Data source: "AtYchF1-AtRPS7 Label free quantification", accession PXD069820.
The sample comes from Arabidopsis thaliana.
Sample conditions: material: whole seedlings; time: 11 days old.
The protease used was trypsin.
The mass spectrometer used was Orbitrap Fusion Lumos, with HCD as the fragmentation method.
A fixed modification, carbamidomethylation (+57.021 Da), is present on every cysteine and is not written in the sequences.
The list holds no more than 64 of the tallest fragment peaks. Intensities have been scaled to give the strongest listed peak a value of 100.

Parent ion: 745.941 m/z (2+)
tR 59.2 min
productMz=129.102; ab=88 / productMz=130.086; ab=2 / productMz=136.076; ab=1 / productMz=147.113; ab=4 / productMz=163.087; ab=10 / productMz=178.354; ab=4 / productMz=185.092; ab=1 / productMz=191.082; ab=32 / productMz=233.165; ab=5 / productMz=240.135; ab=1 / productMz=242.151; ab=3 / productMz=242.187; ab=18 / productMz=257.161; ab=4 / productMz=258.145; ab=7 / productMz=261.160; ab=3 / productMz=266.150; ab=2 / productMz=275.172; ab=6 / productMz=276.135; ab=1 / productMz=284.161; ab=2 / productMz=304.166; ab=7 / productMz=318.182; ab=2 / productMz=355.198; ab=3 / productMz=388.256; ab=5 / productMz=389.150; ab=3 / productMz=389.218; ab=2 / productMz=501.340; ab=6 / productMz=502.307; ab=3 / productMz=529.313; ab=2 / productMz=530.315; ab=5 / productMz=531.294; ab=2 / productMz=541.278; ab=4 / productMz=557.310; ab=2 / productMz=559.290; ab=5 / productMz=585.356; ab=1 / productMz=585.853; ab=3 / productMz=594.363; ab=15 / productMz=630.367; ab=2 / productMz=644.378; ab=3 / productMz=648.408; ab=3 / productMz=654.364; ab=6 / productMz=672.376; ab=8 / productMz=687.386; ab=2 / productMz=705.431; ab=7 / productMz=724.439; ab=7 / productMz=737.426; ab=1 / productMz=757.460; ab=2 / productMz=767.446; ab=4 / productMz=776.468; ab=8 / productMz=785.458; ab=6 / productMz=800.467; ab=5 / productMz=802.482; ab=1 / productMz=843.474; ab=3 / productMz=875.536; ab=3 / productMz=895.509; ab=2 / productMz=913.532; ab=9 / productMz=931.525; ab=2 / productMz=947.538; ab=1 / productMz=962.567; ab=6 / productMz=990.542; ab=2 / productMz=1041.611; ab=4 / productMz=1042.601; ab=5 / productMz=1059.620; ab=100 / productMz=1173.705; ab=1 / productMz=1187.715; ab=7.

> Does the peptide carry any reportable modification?
Yes - carbamylation on the N-terminus.

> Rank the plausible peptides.
[+43.0058]-FLKPSVAGFLLQK
Conf.: very likely
Other contenders: nothing close

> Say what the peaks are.
129.102 [y1-H2O], 130.086 [y1-NH3], 147.113 [y1], 163.087 [a1], 185.092 [int PS], 191.082 [b1], 233.165 [int FL-CO], 242.151 [int LQ], 242.187 [int LK], 257.161 [y2-H2O], 258.145 [y2-NH3], 261.160 [int FL], 266.150 [int PSV-H2O], 275.172 [y2], 276.135 [int AGF], 284.161 [int PSV], 304.166 [b2], 318.182 [int GFL], 355.198 [int PSVA], 388.256 [y3], 389.218 [int AGFL], 501.340 [y4], 502.307 [int FLLQ], 529.313 [b4], 530.315 [y10²⁺], 559.290 [int PSVAGF], 585.356 [y11-H2O²⁺], 585.853 [y11-NH3²⁺], 594.363 [y11²⁺], 648.408 [y5], 705.431 [y6], 737.426 [precursor-NH3²⁺], 776.468 [y7], 843.474 [b8], 875.536 [y8], 962.567 [y9], 990.542 [b9], 1041.611 [y10-H2O], 1042.601 [y10-NH3], 1059.620 [y10], 1187.715 [y11]

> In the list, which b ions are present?
b1, b2, b4, b8 and b9.

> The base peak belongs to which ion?
For m/z 1059.620, the assignment is y10: the last 10 residues (PSVAGFLLQK), charge 1+.

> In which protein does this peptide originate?
Phosphoglycerate kinase 1, chloroplastic (PGK1, Q9LD57), residues 241 to 253 (not unique: other genes encoding it, 2).

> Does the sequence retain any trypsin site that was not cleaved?
There are none.